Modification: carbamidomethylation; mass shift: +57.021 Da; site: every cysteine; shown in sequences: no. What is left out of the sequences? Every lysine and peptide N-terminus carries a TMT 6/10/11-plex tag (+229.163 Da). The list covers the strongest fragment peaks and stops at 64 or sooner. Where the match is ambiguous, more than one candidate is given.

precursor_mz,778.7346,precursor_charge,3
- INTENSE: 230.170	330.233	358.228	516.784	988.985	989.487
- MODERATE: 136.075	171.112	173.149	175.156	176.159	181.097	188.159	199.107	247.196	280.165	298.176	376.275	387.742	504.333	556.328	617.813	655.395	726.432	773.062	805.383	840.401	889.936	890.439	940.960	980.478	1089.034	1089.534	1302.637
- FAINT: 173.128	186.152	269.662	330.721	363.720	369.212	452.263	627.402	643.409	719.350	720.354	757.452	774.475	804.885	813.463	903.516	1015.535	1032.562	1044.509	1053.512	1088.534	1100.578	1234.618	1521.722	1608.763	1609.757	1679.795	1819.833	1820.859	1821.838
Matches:
1. QPTVASSAESDEENRQK 0.99
Mods: only the fixed ones
Chemical formula: C90[13C]8H162N26[15N]2O37
Matched intensity: 82%
Bonds covered: 12 of 16
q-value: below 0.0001
Residues whose order the peaks leave open: P2-T3, S7-E9, S10-D11
Peak identities:
171.112	int. VA
181.097	int. PT-H2O
199.107	int. PT
230.170	tag ion
280.165	int. PTV-H2O
298.176	int. PTV
330.233	a1
330.721	y3^2
358.228	b1
369.212	int. PTVA
376.275	y1
387.742	y4^2
452.263	y5^2
504.333	y2
516.784	y6^2
556.328	b3
617.813	y8^2
627.402	a4
643.409	y3-NH3
655.395	b4
726.432	b5
757.452	y4-NH3
773.062	p-NH3^3
774.475	y4
804.885	y12^2
805.383	y12^2 isotope
813.463	b6
840.401	y13^2
889.936	y14^2
890.439	y14^2 isotope
903.516	y5
980.478	y16-NH3^2
988.985	y16^2
989.487	y16^2 isotope
1015.535	y6-NH3
1032.562	y6
1100.578	b9
1234.618	y8
1302.637	b11
1521.722	y11
1608.763	y12
1609.757	y12 isotope
1679.795	y13

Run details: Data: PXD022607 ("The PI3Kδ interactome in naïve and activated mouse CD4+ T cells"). Material from Mus musculus was analysed. Sample conditions: material: CD4+ T cell blasts; extract: streptavidin affinity purification; mixed: p110δ-AviTag vs control pull-down, unstimulated vs TCR-stimulated. enzyme=trypsin. The measurements used Q Exactive Plus as the mass spectrometer and HCD for fragmentation.